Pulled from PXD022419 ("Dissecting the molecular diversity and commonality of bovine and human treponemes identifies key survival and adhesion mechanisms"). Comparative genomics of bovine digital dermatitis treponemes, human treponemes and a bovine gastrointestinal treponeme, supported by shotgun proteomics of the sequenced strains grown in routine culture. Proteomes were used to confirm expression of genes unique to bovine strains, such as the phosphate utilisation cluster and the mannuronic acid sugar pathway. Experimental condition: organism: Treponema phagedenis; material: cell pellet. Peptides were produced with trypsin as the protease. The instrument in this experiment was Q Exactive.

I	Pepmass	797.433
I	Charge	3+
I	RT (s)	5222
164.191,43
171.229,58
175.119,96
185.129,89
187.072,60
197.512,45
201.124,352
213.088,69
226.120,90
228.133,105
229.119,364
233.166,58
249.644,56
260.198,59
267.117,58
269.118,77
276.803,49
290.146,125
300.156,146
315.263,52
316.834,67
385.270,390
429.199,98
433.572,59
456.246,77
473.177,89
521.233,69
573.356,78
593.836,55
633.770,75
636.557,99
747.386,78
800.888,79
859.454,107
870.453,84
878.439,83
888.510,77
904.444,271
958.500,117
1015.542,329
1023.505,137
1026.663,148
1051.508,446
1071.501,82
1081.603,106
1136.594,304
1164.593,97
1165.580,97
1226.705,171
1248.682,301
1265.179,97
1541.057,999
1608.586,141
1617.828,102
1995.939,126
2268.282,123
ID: DIAVSLGPEFIPAGLSIDEALIK and a sodium ion in place of a proton (+21.982 Da), position not fixed by the fragments 0.40
Neutral mass: 2389.277 Da
Peak identities:
201.124: a2
226.120: int(PAG)
229.119: b2
260.198: y2
300.156: b3
429.199: int(IDEA)
573.356: y5
859.454: y16-NH3(2+)
888.510: y8
904.444: b9
1051.508: b10
1081.603: y21(2+)
1136.594: a11
1164.593: b11
1226.705: y12